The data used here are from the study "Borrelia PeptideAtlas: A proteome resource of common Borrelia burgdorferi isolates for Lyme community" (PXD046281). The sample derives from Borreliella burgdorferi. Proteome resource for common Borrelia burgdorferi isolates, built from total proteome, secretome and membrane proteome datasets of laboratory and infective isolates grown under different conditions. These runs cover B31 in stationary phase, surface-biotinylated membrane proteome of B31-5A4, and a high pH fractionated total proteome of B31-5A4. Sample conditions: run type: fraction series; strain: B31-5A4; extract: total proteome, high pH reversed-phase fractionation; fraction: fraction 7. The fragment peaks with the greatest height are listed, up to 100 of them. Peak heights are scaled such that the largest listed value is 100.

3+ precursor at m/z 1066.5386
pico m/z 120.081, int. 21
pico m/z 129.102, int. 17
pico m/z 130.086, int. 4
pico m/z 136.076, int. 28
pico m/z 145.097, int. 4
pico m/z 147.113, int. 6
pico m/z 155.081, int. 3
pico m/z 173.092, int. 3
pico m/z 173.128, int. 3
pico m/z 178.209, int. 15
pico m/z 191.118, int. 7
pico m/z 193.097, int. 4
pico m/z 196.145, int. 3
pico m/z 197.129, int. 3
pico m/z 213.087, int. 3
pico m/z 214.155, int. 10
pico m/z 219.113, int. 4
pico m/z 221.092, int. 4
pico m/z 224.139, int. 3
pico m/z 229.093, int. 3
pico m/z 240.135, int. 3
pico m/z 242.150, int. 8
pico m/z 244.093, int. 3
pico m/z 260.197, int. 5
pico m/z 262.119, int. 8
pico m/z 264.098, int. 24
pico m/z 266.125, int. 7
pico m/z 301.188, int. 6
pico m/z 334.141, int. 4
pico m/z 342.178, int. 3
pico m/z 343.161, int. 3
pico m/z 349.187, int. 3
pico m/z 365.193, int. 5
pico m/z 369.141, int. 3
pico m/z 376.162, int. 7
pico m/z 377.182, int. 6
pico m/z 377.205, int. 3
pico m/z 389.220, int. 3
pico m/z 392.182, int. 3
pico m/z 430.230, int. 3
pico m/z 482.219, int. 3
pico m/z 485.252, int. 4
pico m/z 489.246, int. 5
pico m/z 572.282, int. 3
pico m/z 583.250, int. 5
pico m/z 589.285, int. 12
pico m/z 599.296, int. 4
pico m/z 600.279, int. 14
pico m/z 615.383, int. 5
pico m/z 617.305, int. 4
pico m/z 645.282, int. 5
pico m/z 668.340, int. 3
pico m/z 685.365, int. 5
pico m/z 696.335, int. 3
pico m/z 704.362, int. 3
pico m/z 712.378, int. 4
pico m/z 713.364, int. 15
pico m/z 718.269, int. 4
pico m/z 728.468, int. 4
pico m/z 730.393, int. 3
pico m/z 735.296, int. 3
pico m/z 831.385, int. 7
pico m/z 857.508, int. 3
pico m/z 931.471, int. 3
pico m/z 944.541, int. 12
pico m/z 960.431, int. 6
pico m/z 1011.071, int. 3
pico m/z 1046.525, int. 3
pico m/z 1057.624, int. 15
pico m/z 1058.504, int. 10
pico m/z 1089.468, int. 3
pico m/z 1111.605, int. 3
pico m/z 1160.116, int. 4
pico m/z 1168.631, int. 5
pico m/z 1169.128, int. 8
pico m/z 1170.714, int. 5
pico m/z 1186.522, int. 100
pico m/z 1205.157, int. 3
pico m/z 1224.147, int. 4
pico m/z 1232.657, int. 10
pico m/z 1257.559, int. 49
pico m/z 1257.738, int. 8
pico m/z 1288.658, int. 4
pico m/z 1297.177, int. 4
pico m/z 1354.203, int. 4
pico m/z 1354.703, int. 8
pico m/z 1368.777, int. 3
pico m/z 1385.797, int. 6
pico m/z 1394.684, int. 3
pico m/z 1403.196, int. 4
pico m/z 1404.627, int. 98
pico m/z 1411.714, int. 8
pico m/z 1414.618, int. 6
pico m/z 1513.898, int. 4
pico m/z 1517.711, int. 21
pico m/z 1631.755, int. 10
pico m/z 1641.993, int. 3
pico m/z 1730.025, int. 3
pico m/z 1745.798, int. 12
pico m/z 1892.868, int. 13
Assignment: [+42.0106]-GYLDNEGANSNYESKKQSILSELNQLLK - confident
Modifications: acetylation on the N-terminus | Calculated monoisotopic mass: 3196.5888 Da | Precursor error: +1.6 ppm | Precursor neutral mass: 3196.594 Da
Marked peaks:
Y immonium 136.076
y1-H2O 129.102
y9 1057.624
y8 944.541
y22 2+ 1232.657
y11 1257.738
y24 2+ isotope 1354.703
y20 2+ isotope 1169.128
y25 2+ 1411.714
y12 1385.797
y1 147.113
y10 1170.714
y5 615.383
y2 260.197
y20 2+ 1168.631
y20-NH3 2+ 1160.116
y25-NH3 2+ 1403.196
y6 728.468
y22-NH3 2+ 1224.147
y13 1513.898
y24 2+ 1354.203
y23-NH3 2+ 1288.658
y23 2+ 1297.177
y1-NH3 130.086
y7 857.508
int LDN 343.161
y14 1641.993
y12-NH3 1368.777
y19 2+ 1111.605
int YLD 392.182
y17 2+ 1011.071